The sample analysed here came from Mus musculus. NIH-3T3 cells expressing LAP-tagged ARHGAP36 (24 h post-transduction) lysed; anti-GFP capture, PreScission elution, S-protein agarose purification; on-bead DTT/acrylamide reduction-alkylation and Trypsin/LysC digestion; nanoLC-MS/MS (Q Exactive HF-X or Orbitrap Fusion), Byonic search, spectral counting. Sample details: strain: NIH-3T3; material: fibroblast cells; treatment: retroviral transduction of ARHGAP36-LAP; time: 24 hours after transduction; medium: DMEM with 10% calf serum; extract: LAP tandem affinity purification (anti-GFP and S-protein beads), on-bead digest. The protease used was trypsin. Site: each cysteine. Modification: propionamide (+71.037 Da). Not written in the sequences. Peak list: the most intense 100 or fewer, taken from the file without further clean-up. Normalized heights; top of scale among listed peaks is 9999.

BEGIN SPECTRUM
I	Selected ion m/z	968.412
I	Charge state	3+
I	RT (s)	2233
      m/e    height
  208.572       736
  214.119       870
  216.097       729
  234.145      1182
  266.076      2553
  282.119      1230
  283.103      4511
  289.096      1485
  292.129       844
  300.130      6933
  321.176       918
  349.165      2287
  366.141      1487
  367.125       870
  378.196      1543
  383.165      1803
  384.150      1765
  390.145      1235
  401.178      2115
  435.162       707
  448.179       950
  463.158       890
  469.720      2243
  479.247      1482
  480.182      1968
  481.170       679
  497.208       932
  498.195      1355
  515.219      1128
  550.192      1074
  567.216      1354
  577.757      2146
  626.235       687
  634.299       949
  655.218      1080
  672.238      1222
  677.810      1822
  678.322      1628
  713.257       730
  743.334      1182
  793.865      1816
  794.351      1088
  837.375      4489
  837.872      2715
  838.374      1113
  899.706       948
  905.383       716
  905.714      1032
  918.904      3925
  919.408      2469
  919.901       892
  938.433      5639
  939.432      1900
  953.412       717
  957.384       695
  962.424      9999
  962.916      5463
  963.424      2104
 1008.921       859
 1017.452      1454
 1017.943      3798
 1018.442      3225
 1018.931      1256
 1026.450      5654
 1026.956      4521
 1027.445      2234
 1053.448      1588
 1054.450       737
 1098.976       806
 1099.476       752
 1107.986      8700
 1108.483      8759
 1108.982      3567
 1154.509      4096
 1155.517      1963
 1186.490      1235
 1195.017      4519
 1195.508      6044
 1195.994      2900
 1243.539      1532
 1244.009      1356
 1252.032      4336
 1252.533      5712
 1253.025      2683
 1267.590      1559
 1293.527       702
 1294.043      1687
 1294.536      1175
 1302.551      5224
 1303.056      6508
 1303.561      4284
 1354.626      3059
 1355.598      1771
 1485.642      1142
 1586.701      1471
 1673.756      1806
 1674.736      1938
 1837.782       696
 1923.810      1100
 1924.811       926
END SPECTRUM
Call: NGQTNCYQSYSTMSITDCRETGSSK (almost certain)
PTMs: only the fixed ones
Formula: C115H183N35O47S3
Matched intensity: 76%
Bond coverage: 19 of 24
Protein's organism: Bos taurus
Interpreted peaks: 216.097 -> int TN | 234.145 -> y2 | 282.119 -> b3-H2O | 283.103 -> b3-NH3 | 289.096 -> int NC | 292.129 -> int YQ | 300.130 -> b3 | 321.176 -> y3 | 378.196 -> y4 | 383.165 -> b4-H2O | 384.150 -> b4-NH3 | 390.145 -> int TNC | 401.178 -> b4 | 469.720 -> y8++ | 479.247 -> y5 | 497.208 -> b5-H2O | 498.195 -> b5-NH3 | 515.219 -> b5 | 577.757 -> y10++ | 634.299 -> y11++ | 672.238 -> b6-NH3 | 677.810 -> y12++ | 743.334 -> y13++ | 793.865 -> y14++ | 837.375 -> y15++ | 837.872 -> y15++ 13C | 838.374 -> y15++ 13C2 | 918.904 -> y16++ | 919.408 -> y16++ 13C | 938.433 -> y8 | 939.432 -> y8 13C | 953.412 -> y17-H2O++ | 962.424 -> y17++ | 1017.452 -> y18-H2O++ | 1017.943 -> y18-NH3++ | 1018.442 -> y18-NH3++ 13C | 1026.450 -> y18++ | 1026.956 -> y18++ 13C | 1053.448 -> y9 | 1054.450 -> y9 13C | 1098.976 -> y19-H2O++ | 1099.476 -> y19-H2O++ 13C | 1107.986 -> y19++ | 1108.483 -> y19++ 13C | 1108.982 -> y19++ 13C2 | 1154.509 -> y10 | 1155.517 -> y10 13C | 1186.490 -> y20-NH3++ | 1195.017 -> y20++ | 1252.032 -> y21++ | 1252.533 -> y21++ 13C | 1253.025 -> y21++ 13C2 | 1267.590 -> y11 | 1293.527 -> y22-H2O++ | 1294.043 -> y22-NH3++ | 1294.536 -> y22-NH3++ 13C | 1302.551 -> y22++ | 1303.056 -> y22++ 13C | 1303.561 -> y22++ 13C2 | 1354.626 -> y12 | 1485.642 -> y13 | 1586.701 -> y14 | 1673.756 -> y15 | 1923.810 -> y17 | 1924.811 -> y17 13C